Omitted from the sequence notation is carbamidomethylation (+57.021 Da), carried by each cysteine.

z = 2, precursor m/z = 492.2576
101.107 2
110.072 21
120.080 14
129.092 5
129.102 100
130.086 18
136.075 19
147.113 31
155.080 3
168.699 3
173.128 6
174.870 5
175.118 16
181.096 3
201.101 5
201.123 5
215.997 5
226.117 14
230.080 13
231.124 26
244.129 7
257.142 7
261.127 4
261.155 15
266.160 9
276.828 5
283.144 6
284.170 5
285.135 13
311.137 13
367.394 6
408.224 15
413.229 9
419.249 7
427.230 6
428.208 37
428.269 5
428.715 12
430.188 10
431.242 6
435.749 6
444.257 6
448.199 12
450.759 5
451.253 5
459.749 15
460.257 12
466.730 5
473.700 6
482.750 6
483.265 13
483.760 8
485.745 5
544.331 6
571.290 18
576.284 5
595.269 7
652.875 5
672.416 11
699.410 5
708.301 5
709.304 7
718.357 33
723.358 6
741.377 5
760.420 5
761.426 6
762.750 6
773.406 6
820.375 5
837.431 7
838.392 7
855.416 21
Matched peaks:
- 129.102: y(1)-H2O
- 428.208: y(6)++
- 718.357: y(5)
- 147.113: y(1)
- 110.072: imm. H
- 855.416: y(6)
- 136.075: imm. Y
- 571.290: y(4)
- 130.086: y(1)-NH3
- 261.155: y(2)
- 408.224: y(3)
- 120.080: imm. F
- 448.199: int HFY
- 266.160: b(2)
- 413.229: b(3)
- 595.269: int HFYF
- 838.392: y(6)-NH3
- 244.129: y(2)-NH3
- 723.358: b(5)
- 820.375: b(6)-NH3
- 576.284: b(4)
- 101.107: a(1)
Candidate peptides:
1. KHFYFNK | 99%
Mods: none | Molecular formula: C49H66N12O10 | Theoretical neutral mass: 982.5025 Da | Mass error: -1.9 ppm | Explained intensity: 52% | Precursor neutral mass: 982.501 Da | Residues the ladder does not order: none

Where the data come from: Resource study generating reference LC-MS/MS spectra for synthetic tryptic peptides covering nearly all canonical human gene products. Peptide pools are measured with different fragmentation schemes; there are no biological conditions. Sample conditions: run type: standard. Note that fragmentation was by HCD. Source: synthetic peptides.